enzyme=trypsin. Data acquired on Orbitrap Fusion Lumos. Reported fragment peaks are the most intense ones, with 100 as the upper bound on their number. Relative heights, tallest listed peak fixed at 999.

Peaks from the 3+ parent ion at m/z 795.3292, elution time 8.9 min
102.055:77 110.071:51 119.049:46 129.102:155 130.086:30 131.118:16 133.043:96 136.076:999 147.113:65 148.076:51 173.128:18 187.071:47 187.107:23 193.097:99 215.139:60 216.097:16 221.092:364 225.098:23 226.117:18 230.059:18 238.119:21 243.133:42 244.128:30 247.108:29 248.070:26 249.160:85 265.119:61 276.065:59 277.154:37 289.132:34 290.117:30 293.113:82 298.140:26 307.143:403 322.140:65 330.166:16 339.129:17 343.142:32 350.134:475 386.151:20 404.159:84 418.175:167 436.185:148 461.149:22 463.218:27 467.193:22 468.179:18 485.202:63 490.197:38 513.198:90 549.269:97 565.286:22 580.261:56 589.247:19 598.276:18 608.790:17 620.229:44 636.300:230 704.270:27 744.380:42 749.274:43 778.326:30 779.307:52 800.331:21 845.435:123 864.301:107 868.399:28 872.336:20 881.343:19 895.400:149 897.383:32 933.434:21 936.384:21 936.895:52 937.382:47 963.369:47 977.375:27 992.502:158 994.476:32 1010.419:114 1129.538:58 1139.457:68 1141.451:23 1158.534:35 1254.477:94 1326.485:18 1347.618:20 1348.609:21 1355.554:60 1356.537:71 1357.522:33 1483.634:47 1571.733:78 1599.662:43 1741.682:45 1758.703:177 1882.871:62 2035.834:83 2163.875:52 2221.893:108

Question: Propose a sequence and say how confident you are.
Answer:
* YGEYIC[Carbamidomethyl]DKTDEDVC[Carbamidomethyl]SLEC[Carbamidomethyl]K, confident

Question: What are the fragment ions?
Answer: 136.076 (imm Y), 350.134 (b3), 307.143 (y2), 221.092 (b2), 636.300 (y5), 1758.703 (y14), 418.175 (y3-H2O), 129.102 (y1-H2O), 895.400 (y7), 436.185 (y3), 1010.419 (y8), 193.097 (a2), 549.269 (y4), 133.043 (imm C(cam)), 513.198 (b4), 249.160 (int. YI-CO), 404.159 (int. C[Carbamidomethyl]DK), 293.113 (int. EY), 102.055 (imm E), 1356.537 (b11-H2O), 1139.457 (y9), 322.140 (a3), 147.113 (y1), 485.202 (a4), 265.119 (int. EY-CO), 215.139 (int. LE-CO), 1355.554 (y11), 276.065 (int. C[Carbamidomethyl]D), 779.307 (y6-NH3), 2163.875 (y17), 187.071 (int. GE), 1483.634 (y12), 1741.682 (y14-NH3), 243.133 (int. LE), 490.197 (int. C[Carbamidomethyl]SLE), 277.154 (int. YI), 289.132 (y2-H2O), 1357.522 (b11-NH3), 778.326 (y6-H2O), 244.128 (int. DK), 130.086 (y1-NH3), 290.117 (y2-NH3), 463.218 (int. GEYI), 248.070 (int. C[Carbamidomethyl]S), 461.149 (int. TDED), 936.384 (y15++), 230.059 (int. C[Carbamidomethyl]S-H2O), 330.166 (int. SLE)

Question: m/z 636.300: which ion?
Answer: The peak at m/z 636.300 comes from y5, that is, the last 5 residues (SLECK), charge 1+.

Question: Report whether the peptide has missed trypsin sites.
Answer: 1 skipped, after K8.

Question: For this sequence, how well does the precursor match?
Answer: Theoretical m/z = 795.3291, thus error = +0.1 ppm.

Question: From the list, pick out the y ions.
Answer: y1, y2, y3, y4, y5, y7, y8, y9, y11, y12, y14, y15 and y17.